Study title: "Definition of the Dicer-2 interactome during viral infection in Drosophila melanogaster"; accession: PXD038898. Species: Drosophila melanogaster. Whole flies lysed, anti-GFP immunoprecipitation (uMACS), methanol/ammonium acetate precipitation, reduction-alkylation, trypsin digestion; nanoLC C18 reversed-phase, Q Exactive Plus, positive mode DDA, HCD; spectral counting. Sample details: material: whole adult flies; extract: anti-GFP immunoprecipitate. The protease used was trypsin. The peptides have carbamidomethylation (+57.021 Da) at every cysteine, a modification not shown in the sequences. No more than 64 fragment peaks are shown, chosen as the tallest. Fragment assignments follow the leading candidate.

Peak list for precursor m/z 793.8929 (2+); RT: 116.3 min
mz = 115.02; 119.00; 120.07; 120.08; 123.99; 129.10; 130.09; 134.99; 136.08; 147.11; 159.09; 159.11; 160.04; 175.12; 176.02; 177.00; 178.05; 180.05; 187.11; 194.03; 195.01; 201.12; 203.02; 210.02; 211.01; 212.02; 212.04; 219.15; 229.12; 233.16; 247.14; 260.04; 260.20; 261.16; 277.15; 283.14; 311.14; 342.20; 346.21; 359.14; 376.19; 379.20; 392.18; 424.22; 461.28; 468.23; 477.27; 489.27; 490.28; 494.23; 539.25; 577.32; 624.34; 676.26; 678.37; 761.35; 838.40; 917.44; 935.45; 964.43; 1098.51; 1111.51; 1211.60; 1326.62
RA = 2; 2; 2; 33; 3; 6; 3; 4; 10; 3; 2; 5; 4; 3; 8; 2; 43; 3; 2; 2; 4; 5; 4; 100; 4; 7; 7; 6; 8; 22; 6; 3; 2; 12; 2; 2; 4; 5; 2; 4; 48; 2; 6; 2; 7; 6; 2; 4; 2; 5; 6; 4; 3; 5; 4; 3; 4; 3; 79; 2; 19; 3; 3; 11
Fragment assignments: y1 = 147.11, y2 = 260.20, y4 = 490.28, y5 = 577.32, y6 = 678.37, y7 = 838.40, y8 = 935.45, y8^2 = 468.23, y9 = 1098.51, y10 = 1211.60, y11 = 1326.62, b2 = 261.16, b3 = 376.19, b4 = 489.27, y1-H2O = 129.10, y1-NH3 = 130.09, y8-H2O = 917.44, a2 = 233.16, a4 = 461.28, LD-CO internal = 201.12, LD internal = 229.12, LY internal = 277.15, LDL internal = 342.20, PCT internal = 359.14, DLY internal = 392.18, PCTSTE internal = 676.26, imm. F = 120.08, imm. Y = 136.08
Top hit: FLDLYPCTSTELK (near certain)
PTMs: only the fixed ones
Calculated monoisotopic mass: 1585.7698 Da
Error: +0.9 ppm
Backbone bonds with an ion: 10 of 12
Protein: Protein suppressor of forked (su(f), P25991)
Location: 565-577
Precursor neutral mass: 1585.771 Da
Order not shown by the fragments: F1-L2, T10-E11